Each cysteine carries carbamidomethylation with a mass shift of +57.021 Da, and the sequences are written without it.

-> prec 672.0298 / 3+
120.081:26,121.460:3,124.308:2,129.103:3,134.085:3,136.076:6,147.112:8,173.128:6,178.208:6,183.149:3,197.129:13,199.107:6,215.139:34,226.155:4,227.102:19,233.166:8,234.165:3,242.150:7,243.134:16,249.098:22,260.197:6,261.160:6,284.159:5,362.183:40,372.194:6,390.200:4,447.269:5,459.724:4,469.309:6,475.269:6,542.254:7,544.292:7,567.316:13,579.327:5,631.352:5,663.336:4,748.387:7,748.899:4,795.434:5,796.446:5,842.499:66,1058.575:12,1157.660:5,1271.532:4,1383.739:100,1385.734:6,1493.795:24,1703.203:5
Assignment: ELFLQPEVTDPKDIELK, very strong, 99%
PTMs: none | Chemical formula: C92H148N20O30 | Mass error: +0.3 ppm | Bond coverage: 8 of 16 | Source protein: Flap endonuclease 1 (LOC113494318, A0A7E5VJE0) | Residues: 281-297 | Observed mass: 2013.068 Da | Order not shown by the fragments: E1-L2, L4-Q5, P6-E7, T9-D10, P11-E15
Identified fragments: y12 1383.74, y7 842.50, a2 215.14, F immonium 120.08, y13-H2O 1493.80, int(PE) 227.10, b2 243.13, y9 1058.58, int(LF-CO) 233.17, y1 147.11, int(LQ) 242.15, int(PE-CO) 199.11, int(LF) 261.16, b3-H2O 372.19, y2 260.20, y10++ 579.33, y10 1157.66, b5 631.35, b3 390.20, int(PK) 226.16, y1-H2O 129.10

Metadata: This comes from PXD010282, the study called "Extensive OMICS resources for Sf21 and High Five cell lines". The study's record names Spodoptera frugiperda and Trichoplusia ni. Enzyme: trypsin. Fragment peaks have been charge-reduced to 1+ wherever their charge could be determined.